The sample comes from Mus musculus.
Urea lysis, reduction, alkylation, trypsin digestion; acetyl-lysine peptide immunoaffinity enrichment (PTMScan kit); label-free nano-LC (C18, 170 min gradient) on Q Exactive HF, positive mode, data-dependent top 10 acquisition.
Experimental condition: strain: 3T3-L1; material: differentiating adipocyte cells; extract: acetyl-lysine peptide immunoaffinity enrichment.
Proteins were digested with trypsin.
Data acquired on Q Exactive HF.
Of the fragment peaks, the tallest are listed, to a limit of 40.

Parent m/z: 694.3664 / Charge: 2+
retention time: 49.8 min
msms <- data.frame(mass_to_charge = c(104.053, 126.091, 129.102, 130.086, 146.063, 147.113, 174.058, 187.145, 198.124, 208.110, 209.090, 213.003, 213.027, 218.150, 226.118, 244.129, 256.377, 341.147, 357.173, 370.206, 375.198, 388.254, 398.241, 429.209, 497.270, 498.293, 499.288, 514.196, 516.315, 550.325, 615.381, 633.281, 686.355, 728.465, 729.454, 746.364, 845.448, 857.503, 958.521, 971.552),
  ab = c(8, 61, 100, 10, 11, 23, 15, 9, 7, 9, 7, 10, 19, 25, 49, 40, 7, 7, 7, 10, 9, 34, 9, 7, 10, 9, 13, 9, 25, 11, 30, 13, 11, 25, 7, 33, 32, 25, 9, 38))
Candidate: MDK(+42.01)NELVQK(+42.01)AK, probability 60% or (+42.01)-MDKNELVQK(+42.01)AK, probability 40%
The doubt is over which residue is modified.
Precursor neutral mass: 1386.718 Da
Peak assignments, assuming the first: 129.102 [y1-H2O] | 126.091 [Imm-K(ac)-NH3] | 971.552 [y8] | 388.254 [y3] | 615.381 [y5] | 728.465 [y6] | 857.503 [y7] | 516.315 [y4] | 218.150 [y2] | 147.113 [y1] | 499.288 [y4-NH3] | 130.086 [y1-NH3] | 370.206 [int(QK(+42.01)A)] | 514.196 [b4-NH3] | 398.241 [int(VQK(+42.01))] | 104.053 [Imm-M]